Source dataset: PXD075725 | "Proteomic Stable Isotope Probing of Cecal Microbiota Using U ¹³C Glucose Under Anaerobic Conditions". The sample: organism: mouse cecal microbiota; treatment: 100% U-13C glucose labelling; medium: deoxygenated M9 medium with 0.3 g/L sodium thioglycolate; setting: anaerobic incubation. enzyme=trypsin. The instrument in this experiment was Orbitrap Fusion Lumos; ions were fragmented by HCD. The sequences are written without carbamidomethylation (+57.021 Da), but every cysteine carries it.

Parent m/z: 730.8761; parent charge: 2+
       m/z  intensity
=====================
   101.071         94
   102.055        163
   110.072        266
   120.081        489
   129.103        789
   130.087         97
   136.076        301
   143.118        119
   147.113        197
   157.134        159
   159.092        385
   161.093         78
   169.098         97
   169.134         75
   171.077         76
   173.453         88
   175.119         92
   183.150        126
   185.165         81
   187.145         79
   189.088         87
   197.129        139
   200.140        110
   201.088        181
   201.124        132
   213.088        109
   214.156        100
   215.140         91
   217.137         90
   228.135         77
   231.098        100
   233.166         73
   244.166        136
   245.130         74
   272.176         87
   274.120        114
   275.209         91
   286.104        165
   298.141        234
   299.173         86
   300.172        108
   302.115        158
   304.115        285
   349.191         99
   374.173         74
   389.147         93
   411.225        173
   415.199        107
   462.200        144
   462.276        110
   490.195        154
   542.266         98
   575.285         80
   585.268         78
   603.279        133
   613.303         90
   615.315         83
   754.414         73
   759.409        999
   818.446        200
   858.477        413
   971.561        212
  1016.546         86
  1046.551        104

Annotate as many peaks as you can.
y1+ +K (147.113) | y3+ +MA (349.191) | y4+ +L (462.276) | y7+ +PAE (759.409) | y8+ +V (858.477) | y9+ +L (971.561) | b2+ +TS (189.088) | b3+ +D (304.115) | b4+ +W (490.195) | b5+ +L (603.279) | y1-H2O+ (129.103) | y1-NH3+ (130.087) | y2-H2O+ (200.140) | y2-NH3+ (201.124) | b2-H2O+ (171.077) | b3-H2O+ (286.104) | b5-H2O+ (585.268) | a2+ (161.093) | a4+ (462.200) | a5+ (575.285) | internal PAE (298.141) | internal ELM (374.173) | internal SDW (389.147) | internal PAEL (411.225) | internal DWL (415.199) | internal PAELM (542.266) | internal PAELMA (613.303) | immonium E (102.055) | immonium W (159.092)

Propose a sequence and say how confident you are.
TSDWLVPAELMAK 0.99

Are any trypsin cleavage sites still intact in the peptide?
Missed sites: 0.